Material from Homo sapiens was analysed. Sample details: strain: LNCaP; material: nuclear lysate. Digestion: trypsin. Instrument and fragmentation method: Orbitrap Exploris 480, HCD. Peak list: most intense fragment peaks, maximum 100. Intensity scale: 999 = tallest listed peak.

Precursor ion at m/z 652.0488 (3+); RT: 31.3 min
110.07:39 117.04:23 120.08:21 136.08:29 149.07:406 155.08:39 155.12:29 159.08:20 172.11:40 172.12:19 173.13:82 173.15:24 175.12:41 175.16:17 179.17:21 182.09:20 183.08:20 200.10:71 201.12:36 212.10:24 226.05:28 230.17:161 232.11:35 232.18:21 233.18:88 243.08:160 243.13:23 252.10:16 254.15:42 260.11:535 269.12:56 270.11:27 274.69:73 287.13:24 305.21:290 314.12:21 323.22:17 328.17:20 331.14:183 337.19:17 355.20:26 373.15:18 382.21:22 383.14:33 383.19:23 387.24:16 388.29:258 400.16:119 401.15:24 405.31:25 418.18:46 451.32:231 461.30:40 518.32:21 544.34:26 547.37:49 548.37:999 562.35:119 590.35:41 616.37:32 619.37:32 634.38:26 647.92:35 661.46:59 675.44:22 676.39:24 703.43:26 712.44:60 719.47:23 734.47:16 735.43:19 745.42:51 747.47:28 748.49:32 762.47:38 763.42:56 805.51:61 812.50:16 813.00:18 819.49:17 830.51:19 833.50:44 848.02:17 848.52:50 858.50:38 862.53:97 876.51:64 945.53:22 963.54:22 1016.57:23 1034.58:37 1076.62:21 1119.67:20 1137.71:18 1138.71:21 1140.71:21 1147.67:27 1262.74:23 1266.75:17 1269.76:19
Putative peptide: MQASIEK[+304.2071]GGSLPK[+304.2071]
Probability correct: 99%
Mods: a TMTpro tag on K7 and a TMTpro tag on K13; Monoisotopic mass: 1953.1214 Da; Precursor mass error: +1.6 ppm; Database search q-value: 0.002; Source protein: Nucleophosmin (NPM1, P06748); Position in protein: 251-263; Taxon: Homo sapiens; Precursor neutral mass: 1953.125 Da
Labelled peaks: y2 (548.37) | b2 (260.11) | cleaved tag (305.21) | y1 (451.32) | b3 (331.14) | b2-NH3 (243.08) | EK[+304.2071] internal (562.35) | b4-H2O (400.16) | y6 (862.53) | SI-CO internal (173.13) | y2++ (274.69) | QA internal (200.10) | y5 (805.51) | y8++ (712.44) | y3 (661.46) | QAS-H2O internal (269.12) | b4 (418.18) | QA-CO internal (172.11) | SIEK[+304.2071] internal (762.47) | SI internal (201.12) | a2 (232.11) | y7++ (647.92) | EK[+304.2071]G internal (619.37) | y4 (748.49) | GSLP internal (355.20) | K[+304.2071]GGS internal (634.38) | EK[+304.2071]-H2O internal (544.34) | y8-H2O++ (703.43) | b4-NH3 (401.15) | QAS internal (287.13) | EK[+304.2071]GG internal (676.39) | IE internal (243.13) | IEK[+304.2071] internal (675.44) | b3-NH3 (314.12) | AS internal (159.08) | y10++ iso1 (813.00) | y11++ (848.02) | y10++ (812.50)